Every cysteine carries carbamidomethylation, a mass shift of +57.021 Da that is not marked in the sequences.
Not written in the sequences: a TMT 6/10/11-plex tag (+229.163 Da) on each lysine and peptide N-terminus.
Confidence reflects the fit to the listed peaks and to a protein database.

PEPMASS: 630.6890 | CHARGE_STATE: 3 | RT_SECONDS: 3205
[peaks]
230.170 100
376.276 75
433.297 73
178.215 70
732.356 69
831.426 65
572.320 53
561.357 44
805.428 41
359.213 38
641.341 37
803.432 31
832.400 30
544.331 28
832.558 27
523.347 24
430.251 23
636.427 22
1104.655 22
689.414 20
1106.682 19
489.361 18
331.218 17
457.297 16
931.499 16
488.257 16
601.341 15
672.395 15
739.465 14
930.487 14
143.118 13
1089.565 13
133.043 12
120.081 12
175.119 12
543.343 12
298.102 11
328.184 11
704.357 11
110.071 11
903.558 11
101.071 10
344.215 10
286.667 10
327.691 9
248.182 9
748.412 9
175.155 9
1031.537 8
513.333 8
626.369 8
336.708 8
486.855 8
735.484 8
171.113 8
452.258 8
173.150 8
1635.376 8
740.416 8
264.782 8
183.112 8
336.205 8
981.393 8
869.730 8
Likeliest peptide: NLDCVVTGLQQGK (confidence 99%)
Chemical formula: C75[13C]8H142N20[15N]2O25S; Calculated mass: 1889.0446 Da; Species: Mus musculus; Order not fixed by the main ion series: G8-L9
Marked peaks: 101.071: immonium Q; 133.043: immonium C(cam); 230.170: tag ion; 344.215: b1; 376.276: y1; 433.297: y2; 457.297: b2; 543.343: y3-18; 544.331: a3; 561.357: y3; 572.320: b3; 672.395: y4-17; 689.414: y4; 704.357: a4; 732.356: b4; 803.432: a5; 831.426: b5; 930.487: b6; 931.499: b6 iso1; 1031.537: b7

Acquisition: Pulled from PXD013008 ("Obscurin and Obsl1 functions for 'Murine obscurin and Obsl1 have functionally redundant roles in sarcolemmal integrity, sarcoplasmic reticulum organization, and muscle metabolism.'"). Species: Mus musculus. The sample: run type: fraction series; material: tibialis anterior muscle. Proteins were proteolysed with trypsin. Precursors were fragmented using HCD; instrument: LTQ Orbitrap Elite.